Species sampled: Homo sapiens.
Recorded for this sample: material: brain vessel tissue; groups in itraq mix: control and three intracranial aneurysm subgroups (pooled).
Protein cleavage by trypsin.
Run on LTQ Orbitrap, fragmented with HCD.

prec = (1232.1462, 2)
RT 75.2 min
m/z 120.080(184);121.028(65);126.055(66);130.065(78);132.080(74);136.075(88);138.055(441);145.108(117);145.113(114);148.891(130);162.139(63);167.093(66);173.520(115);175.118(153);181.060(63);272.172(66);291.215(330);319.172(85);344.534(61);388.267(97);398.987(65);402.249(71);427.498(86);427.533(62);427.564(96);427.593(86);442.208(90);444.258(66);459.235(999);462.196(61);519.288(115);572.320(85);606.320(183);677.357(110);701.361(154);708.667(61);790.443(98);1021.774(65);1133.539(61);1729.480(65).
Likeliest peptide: [iTRAQ4plex]-QADLEK[iTRAQ4plex]EELAEELASSLSGR [0.90]
Modifications: an iTRAQ 4-plex tag on the N-terminus and an iTRAQ 4-plex tag on K6 | Precursor mass error: +1.4 ppm | Intensity explained: 44% | Bond coverage: 9 of 19 | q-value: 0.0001 | Species: Homo sapiens | Observed mass: 2462.278 Da
Peaks accounted for:
175.12,y1
319.17,y3
519.29,y5
606.32,y6
677.36,y7
790.44,y8
459.24,b3
572.32,b4
701.36,b5
442.21,b3-NH3
402.25,internal EK[iTRAQ4plex]
145.11,intact tag